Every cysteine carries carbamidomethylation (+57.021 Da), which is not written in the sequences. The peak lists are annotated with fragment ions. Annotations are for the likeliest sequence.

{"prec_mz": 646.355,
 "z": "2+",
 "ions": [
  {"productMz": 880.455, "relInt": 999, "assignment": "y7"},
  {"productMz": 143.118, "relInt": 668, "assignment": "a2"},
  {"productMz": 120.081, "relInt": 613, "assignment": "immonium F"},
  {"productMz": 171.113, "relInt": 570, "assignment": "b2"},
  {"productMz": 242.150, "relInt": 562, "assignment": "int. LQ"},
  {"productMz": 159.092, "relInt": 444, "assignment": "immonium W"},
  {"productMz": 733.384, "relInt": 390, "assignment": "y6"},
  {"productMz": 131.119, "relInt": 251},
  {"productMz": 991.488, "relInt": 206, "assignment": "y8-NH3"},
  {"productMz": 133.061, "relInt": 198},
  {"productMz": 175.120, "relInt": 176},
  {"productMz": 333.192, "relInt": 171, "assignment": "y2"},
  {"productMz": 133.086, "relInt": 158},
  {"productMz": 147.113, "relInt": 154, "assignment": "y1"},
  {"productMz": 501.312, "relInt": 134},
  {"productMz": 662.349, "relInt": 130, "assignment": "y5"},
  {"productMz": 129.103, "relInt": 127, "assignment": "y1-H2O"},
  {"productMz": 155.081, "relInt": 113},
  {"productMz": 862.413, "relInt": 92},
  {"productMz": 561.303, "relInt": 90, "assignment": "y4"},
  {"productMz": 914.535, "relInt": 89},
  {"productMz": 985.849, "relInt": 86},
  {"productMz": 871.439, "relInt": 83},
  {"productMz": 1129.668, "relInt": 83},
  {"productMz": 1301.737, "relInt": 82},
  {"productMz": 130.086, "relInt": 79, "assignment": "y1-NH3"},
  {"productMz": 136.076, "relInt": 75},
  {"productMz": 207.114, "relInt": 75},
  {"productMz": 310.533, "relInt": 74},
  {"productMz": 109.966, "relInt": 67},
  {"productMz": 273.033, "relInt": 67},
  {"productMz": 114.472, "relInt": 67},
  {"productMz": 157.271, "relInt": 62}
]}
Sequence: GILQFATDLWK
Chance of being right: 99%
Modifications: none; Monoisotopic mass: 1290.6972 Da; Intensity explained: 72%; Bond coverage: 7 of 10; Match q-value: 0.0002; Observed mass: 1290.695 Da; Order taken from the database: G1-I2, L3-Q4, D8-L9

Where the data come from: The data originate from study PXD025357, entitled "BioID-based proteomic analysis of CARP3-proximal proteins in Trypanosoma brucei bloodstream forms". The sample derives from Trypanosoma brucei. Conditions of this sample: material: cells; time: bloodstream form. Proteins were digested with trypsin. The data come from Q Exactive. The peak lists were processed by MaxQuant, which moves fragments of known charge to their 1+ m/z.